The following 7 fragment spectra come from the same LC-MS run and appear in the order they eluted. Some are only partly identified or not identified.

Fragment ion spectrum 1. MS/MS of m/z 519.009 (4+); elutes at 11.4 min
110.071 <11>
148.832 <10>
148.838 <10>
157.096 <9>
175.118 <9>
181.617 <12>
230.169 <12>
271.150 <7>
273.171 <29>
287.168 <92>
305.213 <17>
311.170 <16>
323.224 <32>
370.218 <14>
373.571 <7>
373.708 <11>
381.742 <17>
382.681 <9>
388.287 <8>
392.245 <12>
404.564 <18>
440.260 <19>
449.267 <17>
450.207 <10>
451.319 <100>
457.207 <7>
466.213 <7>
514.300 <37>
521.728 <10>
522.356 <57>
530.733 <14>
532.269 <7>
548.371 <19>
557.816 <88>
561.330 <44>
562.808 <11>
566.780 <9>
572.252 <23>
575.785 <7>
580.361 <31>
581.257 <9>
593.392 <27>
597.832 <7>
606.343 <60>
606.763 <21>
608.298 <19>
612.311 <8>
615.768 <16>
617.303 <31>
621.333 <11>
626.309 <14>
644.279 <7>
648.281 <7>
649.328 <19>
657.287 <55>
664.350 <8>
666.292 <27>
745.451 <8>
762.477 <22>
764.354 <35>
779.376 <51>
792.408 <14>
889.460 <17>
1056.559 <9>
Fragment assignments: 451.319 (y1 +K[TMTpro]), 522.356 (y2 +A), 593.392 (y3 +A), 392.245 (b1 +[TMTpro]-S), 466.213 (b5++), 530.733 (b6++ +E), 581.257 (b7++ +T), 792.408 (y12-H3PO4++), 373.708 (b4-H3PO4++), 457.207 (b5-H2O++), 521.728 (b6-H2O++), 532.269 (b7-H3PO4++), 572.252 (b7-H2O++), 575.785 (b8-H3PO4++), 615.768 (b8-H2O++), 626.309 (b9-H3PO4++), 666.292 (b9-H2O++), 305.213 (cleaved tag)
Candidate sequences: {"[TMTpro]-SRS[Phospho]ESETSTMAAK[TMTpro]": "85%", "[TMTpro]-SRSES[Phospho]ETSTMAAK[TMTpro]": "10%"}
These differ only in where the modification sits.
Molecular formula: C69[13C]14H144N19[15N]4O33PS | Monoisotopic mass: 2072.0106 Da | Backbone bonds with an ion: 7 of 12 | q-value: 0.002 | Order not shown by the fragments: R2-S5, S8-M10

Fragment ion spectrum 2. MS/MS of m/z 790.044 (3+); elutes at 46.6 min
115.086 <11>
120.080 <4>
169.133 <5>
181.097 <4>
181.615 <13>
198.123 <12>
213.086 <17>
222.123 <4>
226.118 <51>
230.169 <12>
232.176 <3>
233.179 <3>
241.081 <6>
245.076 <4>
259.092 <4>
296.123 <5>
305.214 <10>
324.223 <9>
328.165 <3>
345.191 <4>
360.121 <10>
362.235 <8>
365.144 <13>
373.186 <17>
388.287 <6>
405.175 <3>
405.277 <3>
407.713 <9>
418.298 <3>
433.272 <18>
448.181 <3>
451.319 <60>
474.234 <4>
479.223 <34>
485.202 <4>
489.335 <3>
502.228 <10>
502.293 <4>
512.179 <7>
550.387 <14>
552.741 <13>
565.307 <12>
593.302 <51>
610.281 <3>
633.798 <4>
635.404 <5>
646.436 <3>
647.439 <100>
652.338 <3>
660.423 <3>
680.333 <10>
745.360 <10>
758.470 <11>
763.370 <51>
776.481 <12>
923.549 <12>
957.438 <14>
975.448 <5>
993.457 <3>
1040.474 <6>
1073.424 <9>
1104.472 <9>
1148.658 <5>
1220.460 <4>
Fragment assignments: 451.319 (y1 +K[TMTpro]), 550.387 (y2 +V), 647.439 (y3 +P), 324.223 (y3++), 776.481 (y4 +E), 923.549 (y5 +F), 1148.658 (y7 +PQ), 362.235 (b1 +[TMTpro]-G), 433.272 (b2 +A), 593.302 (b3 +C[Carbamidomethyl]), 680.333 (b4 +S), 1073.424 (b7 +T[Phospho]PD), 1220.460 (b8 +M[Oxidation]), 758.470 (y4-H2O), 763.370 (b5-H3PO4), 975.448 (b7-H3PO4), 405.277 (a2), 565.307 (a3), 652.338 (a4), 198.123 (PQ-CO internal), 213.086 (PD internal), 226.118 (PQ internal), 360.121 (PDM[Oxidation] internal), 373.186 (PQF internal), 405.175 (QFE internal), 502.228 (PQFE internal), 120.080 (imm. F), 305.214 (cleaved tag)
Candidate sequences: {"[TMTpro]-GAC[Carbamidomethyl]ST[Phospho]PDM[Oxidation]PQFEPVK[TMTpro]": "98%"}
Molecular formula: C87[13C]14H161N20[15N]4O34PS2 | Monoisotopic mass: 2367.1137 Da | Backbone bonds with an ion: 11 of 14 | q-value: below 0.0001 | Order not shown by the fragments: T5-D7, P9-Q10

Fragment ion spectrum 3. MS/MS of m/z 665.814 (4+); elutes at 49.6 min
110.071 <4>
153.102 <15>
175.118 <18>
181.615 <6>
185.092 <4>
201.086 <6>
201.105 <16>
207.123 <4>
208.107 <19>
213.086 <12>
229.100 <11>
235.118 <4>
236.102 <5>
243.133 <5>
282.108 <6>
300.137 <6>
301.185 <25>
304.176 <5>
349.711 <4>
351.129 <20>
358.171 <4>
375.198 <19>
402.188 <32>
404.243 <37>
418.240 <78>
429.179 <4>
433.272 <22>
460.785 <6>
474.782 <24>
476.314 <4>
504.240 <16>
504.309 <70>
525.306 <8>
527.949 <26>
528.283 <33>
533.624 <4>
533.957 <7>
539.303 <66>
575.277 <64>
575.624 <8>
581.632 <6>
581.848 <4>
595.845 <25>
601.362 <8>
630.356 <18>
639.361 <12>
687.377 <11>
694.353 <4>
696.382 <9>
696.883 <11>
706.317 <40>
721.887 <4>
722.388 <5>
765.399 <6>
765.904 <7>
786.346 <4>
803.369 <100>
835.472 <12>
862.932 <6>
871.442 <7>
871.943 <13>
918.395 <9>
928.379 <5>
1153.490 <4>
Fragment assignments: 175.118 (y1 +R), 375.198 (y3 +AE), 504.240 (y4 +E), 575.277 (y5 +A), 706.317 (y6 +M), 803.369 (y7 +P), 402.188 (y7++), 918.395 (y8 +D), 433.272 (b1 +[TMTpro]-Q), 504.309 (b2 +A), 601.362 (b3 +P), 835.472 (b5 +PH), 418.240 (b5++), 474.782 (b6++ +I), 539.303 (b7++ +E), 595.845 (b8++ +L), 639.361 (b9++ +S), 696.382 (b10++ +N), 358.171 (y3-NH3), 786.346 (y7-NH3), 630.356 (b9-H2O++), 687.377 (b10-H2O++), 476.314 (a2), 185.092 (PD-CO internal), 201.086 (AE internal), 201.105 (PM-CO internal), 207.123 (PH-CO internal), 213.086 (PD internal), 229.100 (PM internal), 235.118 (PH internal), 243.133 (IE internal), 300.137 (PMA internal), 429.179 (PMAE internal), 110.071 (imm. H), 696.883 (b10++ M+1)
Candidate sequences: {"[TMTpro]-QAPPHIELSNSS[Phospho]PDPMAEAER": "70%", "[TMTpro]-QAPPHIELSNS[Phospho]SPDPMAEAER": "15%", "[TMTpro]-QAPPHIELS[Phospho]NSSPDPMAEAER": "15%"}
These differ only in where the modification sits.

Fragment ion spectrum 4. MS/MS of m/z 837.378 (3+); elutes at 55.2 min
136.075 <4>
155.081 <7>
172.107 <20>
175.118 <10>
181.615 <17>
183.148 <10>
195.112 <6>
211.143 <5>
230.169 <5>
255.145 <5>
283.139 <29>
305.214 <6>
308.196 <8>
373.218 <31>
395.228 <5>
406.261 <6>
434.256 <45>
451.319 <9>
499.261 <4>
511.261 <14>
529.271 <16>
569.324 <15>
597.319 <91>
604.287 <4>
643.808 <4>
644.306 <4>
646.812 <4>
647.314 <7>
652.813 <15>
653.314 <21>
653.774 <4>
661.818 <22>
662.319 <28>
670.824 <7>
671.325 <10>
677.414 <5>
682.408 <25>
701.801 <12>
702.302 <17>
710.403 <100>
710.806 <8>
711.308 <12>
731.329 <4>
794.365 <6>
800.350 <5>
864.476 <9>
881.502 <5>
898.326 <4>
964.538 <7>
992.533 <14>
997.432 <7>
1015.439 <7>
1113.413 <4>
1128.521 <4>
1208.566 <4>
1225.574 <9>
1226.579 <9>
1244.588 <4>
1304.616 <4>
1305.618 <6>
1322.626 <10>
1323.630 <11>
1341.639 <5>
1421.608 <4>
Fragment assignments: 175.118 (y1 +R), 373.218 (y3 +PT), 434.256 (b1 +[TMTpro]-E), 597.319 (b2 +Y), 710.403 (b3 +I), 864.476 (b5 +PG), 992.533 (b6 +Q), 529.271 (y5-H3PO4), 731.329 (y7-H3PO4), 898.326 (y8-H3PO4), 1113.413 (y10-H3PO4), 710.806 (y13-H3PO4++), 406.261 (a1), 569.324 (a2), 682.408 (a3), 964.538 (a6), 155.081 (PG internal), 183.148 (IP-CO internal), 195.112 (PP internal), 211.143 (IP internal), 283.139 (PGQ internal), 308.196 (PPL internal), 395.228 (PPLS internal), 136.075 (imm. Y), 305.214 (cleaved tag), 711.308 (y13-H3PO4++ M+1)
Candidate sequences: {"[TMTpro]-EYIPGQPPLSQS[Phospho]SDSS[Phospho]PTR": "65%", "[TMTpro]-EYIPGQPPLSQS[Phospho]SDS[Phospho]SPTR": "15%", "[TMTpro]-EYIPGQPPLS[Phospho]QSSDSS[Phospho]PTR": "5%", "[TMTpro]-EYIPGQPPLSQSS[Phospho]DSS[Phospho]PTR": "5%"}
These differ only in where the modification sits.

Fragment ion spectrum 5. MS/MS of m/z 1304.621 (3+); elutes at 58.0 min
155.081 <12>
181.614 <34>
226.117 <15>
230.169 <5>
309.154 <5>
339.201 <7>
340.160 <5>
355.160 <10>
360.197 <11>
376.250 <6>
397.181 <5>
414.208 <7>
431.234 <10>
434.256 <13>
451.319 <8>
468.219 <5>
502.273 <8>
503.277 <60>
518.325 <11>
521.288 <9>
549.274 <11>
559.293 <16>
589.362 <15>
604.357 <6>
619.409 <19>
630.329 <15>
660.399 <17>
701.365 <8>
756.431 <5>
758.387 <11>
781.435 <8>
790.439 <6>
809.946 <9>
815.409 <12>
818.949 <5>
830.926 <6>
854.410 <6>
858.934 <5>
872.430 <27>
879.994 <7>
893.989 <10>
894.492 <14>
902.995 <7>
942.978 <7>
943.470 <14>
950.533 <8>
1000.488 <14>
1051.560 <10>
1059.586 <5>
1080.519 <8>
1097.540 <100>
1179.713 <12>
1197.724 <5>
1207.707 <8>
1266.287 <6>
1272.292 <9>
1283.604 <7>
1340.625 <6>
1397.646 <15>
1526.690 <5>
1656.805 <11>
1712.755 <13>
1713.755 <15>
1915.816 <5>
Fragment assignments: 360.197 (y4), 431.234 (y5 +A), 502.273 (y6 +A), 559.293 (y7 +G), 630.329 (y8 +A), 701.365 (y9 +A), 758.387 (y10 +G), 815.409 (y11 +G), 872.430 (y12 +G), 943.470 (y13 +A), 1000.488 (y14 +G), 1097.540 (y15 +P), 549.274 (y15++), 1283.604 (y17 +GE), 1340.625 (y18 +G), 1397.646 (y19 +G), 1526.690 (y20 +E), 1712.755 (y22 +GE), 434.256 (b1 +[TMTpro]-E), 854.410 (b4 +S[Phospho]PR), 858.934 (b13++), 942.978 (b15++ +PA), 414.208 (y5-NH3), 1080.519 (y15-NH3), 503.277 (b2-H3PO4), 756.431 (b4-H3PO4), 1207.707 (b8-H3PO4), 604.357 (b8-H3PO4++), 781.435 (b12-H3PO4++), 809.946 (b13-H3PO4++), 893.989 (b15-H3PO4++), 950.533 (b16-H3PO4++), 1051.560 (b18-H3PO4++), 1656.805 (b34-H3PO4++), 155.081 (PG internal), 226.117 (PGA internal), 339.201 (PLQ internal), 340.160 (PGAGG internal), 355.160 (PGAE internal), 397.181 (PGAGGG internal), 894.492 (b15-H3PO4++ M+1), 1713.755 (y22 M+1)
Candidate sequences: {"[TMTpro]-ES[Phospho]PRPLQLPGAEGPAISDGEEGGGEPGAGGGAAGAAGAGR": "99%"}
Molecular formula: C153[13C]7H257N48[15N]2O62P | Monoisotopic mass: 3910.8408 Da | Backbone bonds with an ion: 21 of 39 | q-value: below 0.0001 | Order not shown by the fragments: S2-R4, P5-G13, P14-A15, I16-D18, G19-E20, G24-E25, G37-R40

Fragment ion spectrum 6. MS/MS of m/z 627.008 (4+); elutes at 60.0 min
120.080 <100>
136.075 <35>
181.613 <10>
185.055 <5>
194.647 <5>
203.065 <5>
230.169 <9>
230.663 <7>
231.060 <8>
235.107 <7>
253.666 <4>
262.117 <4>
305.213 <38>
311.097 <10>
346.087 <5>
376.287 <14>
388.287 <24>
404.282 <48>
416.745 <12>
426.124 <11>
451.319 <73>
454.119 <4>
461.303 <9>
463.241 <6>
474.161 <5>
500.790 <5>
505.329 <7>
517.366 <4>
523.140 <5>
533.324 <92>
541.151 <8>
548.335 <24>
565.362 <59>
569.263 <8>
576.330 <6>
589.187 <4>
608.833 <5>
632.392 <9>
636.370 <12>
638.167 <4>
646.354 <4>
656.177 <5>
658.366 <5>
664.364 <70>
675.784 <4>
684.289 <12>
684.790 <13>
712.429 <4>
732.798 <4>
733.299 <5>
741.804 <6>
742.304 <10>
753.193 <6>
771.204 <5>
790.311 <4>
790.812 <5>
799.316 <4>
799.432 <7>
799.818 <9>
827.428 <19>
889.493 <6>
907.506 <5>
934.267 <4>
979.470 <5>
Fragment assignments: 451.319 (y1 +K[TMTpro]), 565.362 (y2 +N), 712.429 (y3 +F), 404.282 (b1 +[TMTpro]-V), 533.324 (b2 +E), 664.364 (b3 +M), 827.428 (b4 +Y), 548.335 (y2-NH3), 790.812 (y11-H3PO4++), 646.354 (b3-H2O), 376.287 (a1), 505.329 (a2), 636.370 (a3), 799.432 (a4), 203.065 (DD-CO internal), 231.060 (DD internal), 262.117 (FN internal), 346.087 (DDD internal), 120.080 (imm. F), 136.075 (imm. Y), 305.213 (cleaved tag)
Candidate sequences: {"[TMTpro]-VEMYS[Phospho]GS[Phospho]DDDDDFNK[TMTpro]": "98%"}
Molecular formula: C87[13C]14H153N19[15N]4O44P2S | Monoisotopic mass: 2503.9989 Da | Backbone bonds with an ion: 7 of 14 | Order not shown by the fragments: S5-D12

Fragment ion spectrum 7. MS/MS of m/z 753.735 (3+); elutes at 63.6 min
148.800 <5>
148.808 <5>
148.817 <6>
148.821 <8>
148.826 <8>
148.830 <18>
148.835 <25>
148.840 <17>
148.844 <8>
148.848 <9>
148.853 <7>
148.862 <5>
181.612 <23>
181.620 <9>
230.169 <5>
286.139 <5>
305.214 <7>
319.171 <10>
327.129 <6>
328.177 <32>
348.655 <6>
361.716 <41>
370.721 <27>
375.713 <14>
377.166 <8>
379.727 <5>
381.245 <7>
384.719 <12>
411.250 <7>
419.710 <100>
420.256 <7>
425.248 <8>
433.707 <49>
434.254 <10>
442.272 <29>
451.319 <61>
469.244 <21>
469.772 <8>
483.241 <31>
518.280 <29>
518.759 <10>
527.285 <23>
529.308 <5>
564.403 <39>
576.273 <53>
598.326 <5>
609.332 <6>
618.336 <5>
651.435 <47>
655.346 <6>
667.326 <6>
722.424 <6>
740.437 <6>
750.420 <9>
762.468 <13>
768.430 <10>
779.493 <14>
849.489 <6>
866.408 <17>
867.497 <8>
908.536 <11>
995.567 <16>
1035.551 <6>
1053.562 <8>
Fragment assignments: 451.319 (y1 +K[TMTpro]), 564.403 (y2 +L), 651.435 (y3 +S), 779.493 (y4 +Q), 908.536 (y5 +E), 995.567 (y6 +S), 442.272 (b1 +[TMTpro]-H), 529.308 (b2 +S), 348.655 (b3++ +S[Phospho]), 377.166 (b4++ +G), 866.408 (b5 +I), 433.707 (b5++), 483.241 (b6++ +V), 518.759 (b7++ +A), 576.273 (b8++ +D), 762.468 (y4-NH3), 381.245 (y4-H2O++), 598.326 (b3-H3PO4), 655.346 (b4-H3PO4), 328.177 (b4-H3PO4++), 768.430 (b5-H3PO4), 384.719 (b5-H3PO4++), 867.497 (b6-H3PO4), 434.254 (b6-H3PO4++), 469.772 (b7-H3PO4++), 1053.562 (b8-H3PO4), 527.285 (b8-H3PO4++), 667.326 (b10-H2O++), 286.139 (VAD internal), 305.214 (cleaved tag)
Candidate sequences: {"[TMTpro]-HSS[Phospho]GIVADLSEQSLK[TMTpro]": "90%", "[TMTpro]-HS[Phospho]SGIVADLSEQSLK[TMTpro]": "10%"}
These differ only in where the modification sits.
Molecular formula: C82[13C]14H162N21[15N]4O34P | Monoisotopic mass: 2258.1805 Da | Backbone bonds with an ion: 14 of 14 | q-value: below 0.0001 | Order not shown by the fragments: none

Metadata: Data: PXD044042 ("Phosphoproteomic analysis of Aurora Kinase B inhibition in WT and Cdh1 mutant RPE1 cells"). Organism of origin: Homo sapiens. Urea lysis, reduction/alkylation, LysC/trypsin digestion, TMT16 labelling, pooling, Fe-NTA phosphopeptide enrichment, StageTip desalting; hrMS2 on Orbitrap Eclipse (flow-through fractionated by basic reverse phase for RTS-SPS-MS3). Experimental condition: strain: RPE1; material: cells; tmt mix: wild type and Cdh1 mutant, barasertib and untreated. Enzyme: trypsin. Precursors were fragmented using HCD; instrument: Orbitrap Eclipse.